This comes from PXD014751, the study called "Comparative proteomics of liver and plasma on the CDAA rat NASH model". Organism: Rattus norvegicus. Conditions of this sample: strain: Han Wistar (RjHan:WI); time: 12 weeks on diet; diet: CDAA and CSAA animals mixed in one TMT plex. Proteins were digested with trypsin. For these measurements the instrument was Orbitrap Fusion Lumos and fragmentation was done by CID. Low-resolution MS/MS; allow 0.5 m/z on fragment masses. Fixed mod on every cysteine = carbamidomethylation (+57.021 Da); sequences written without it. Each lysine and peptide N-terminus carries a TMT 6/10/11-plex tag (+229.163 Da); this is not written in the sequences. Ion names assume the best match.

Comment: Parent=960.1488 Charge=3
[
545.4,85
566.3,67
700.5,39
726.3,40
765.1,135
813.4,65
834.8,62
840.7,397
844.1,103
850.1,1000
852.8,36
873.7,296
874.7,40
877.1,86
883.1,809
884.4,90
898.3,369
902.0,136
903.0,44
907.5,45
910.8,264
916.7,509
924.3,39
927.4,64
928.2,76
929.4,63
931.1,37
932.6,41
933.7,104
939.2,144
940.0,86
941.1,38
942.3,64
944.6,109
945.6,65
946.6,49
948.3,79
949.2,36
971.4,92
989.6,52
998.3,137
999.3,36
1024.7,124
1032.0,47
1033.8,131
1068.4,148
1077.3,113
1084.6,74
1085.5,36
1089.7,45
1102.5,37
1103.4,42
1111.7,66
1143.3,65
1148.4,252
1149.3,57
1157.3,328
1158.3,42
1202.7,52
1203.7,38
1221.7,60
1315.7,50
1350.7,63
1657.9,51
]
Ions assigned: b7++ (545.4), y5 (566.3), b4 (700.5), y6 (726.3), b11++ or y20+++ (765.1), y7 (813.4), b20+++ (850.1), b21+++ (883.1), y8 (884.4), b13++ (898.3), b22+++ (916.7), y9 (971.4), b15++ (998.3), b16-H2O++ (1024.7), b16++ (1033.8), b17++ (1077.3), y10 (1084.6), y10 isotope (1085.5), b7 (1089.7), b18-H2O++ or b18-NH3++ (1148.4), b18++ (1157.3), b8 (1202.7), b8 isotope (1203.7), y11 (1221.7), b9 (1315.7), y12 (1350.7), b12 (1657.9)
Plausible peptides:
1. DIQNTQCLLNVEHLSASCPHVTL (99%)
PTMs: only the fixed ones; Elemental formula: C119[13C]4H201N34[15N]O40S2; Calculated monoisotopic mass: 2877.4316 Da; Error: -2.4 ppm; Explained intensity: 60%; Bonds covered: 15 of 22; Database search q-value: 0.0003; Protein: Staphylococcal nuclease domain-containing protein 1 (Snd1, Q66X93); Location: 819-841; Measured neutral mass: 2877.425 Da; Termini: one end was not made by the enzyme; Residues whose order the peaks leave open: D1-N4, T5-C7, N10-V11, P19-H20